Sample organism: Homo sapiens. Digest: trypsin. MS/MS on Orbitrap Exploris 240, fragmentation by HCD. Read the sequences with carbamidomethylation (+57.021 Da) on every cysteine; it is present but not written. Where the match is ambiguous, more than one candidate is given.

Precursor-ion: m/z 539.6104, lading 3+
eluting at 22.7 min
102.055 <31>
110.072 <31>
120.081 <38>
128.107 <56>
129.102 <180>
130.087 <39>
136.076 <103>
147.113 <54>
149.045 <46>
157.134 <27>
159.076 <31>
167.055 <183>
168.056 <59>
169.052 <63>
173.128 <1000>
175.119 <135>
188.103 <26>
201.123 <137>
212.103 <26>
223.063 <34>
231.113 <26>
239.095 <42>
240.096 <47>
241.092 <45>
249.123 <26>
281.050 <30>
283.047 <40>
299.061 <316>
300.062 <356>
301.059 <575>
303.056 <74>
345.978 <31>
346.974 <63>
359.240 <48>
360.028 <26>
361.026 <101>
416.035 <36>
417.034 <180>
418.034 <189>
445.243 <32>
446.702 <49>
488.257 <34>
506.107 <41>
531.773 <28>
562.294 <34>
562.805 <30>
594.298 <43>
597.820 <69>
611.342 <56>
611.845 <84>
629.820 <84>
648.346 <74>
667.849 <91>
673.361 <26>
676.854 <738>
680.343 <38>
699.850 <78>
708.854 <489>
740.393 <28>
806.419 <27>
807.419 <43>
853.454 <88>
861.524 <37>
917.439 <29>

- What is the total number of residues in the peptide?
  Length: 16 residues.

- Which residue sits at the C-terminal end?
  R (arginine).

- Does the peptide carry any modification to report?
  Yes, the peptide carries oxidation on M9.

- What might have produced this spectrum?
  SIGTANRPM[+15.9949]GAGEALR (confidence 0.99)

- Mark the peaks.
  102.055	Imm-E
173.128	a2
175.119	y1
201.123	b2
359.240	y3
594.298	y11++
597.820	y12-CH4SO++
629.820	y12++
648.346	y13-CH4SO++
673.361	y7
676.854	y14-CH4SO++
680.343	y13++
699.850	y14-H2O++
708.854	y14++
853.454	y9-CH4SO